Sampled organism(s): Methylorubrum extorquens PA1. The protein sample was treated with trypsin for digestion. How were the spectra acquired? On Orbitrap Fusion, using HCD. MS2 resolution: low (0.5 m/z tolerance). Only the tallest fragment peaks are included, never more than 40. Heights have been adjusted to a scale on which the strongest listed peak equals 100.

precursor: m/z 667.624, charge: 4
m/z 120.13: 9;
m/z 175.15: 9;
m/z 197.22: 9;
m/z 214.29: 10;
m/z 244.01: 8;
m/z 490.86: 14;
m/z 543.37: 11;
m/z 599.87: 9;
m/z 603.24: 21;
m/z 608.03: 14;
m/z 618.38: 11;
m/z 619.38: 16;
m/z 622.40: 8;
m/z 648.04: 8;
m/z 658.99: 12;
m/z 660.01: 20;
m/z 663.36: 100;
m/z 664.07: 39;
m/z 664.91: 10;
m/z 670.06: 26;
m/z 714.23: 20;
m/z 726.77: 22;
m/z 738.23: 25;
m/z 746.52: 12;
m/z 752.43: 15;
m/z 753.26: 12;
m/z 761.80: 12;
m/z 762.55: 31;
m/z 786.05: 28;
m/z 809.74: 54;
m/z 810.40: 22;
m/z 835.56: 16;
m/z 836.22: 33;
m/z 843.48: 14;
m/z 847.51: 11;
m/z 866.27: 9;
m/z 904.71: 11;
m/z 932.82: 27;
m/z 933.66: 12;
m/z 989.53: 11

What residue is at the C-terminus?
The residue is arginine (R).

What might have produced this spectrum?
QLATNYLGHFALTGLLRPALSPSAR
Chance of being right: 0.99
Close rivals: none

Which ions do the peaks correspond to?
ion	m/z
Imm-F	120.13
y1	175.15
a2	214.29
y17³⁺	603.24
y12²⁺	619.38
y18³⁺	622.40
y19³⁺	660.01
prec-H2O⁴⁺	663.36
y13²⁺	670.06
y20³⁺	714.23
y14²⁺	726.77
y21³⁺	752.43
y15²⁺	761.80
y22³⁺	786.05
y23³⁺	809.74
y16²⁺	835.56
b8-H2O	843.48
y24³⁺	847.51
y18²⁺	932.82
y19²⁺	989.53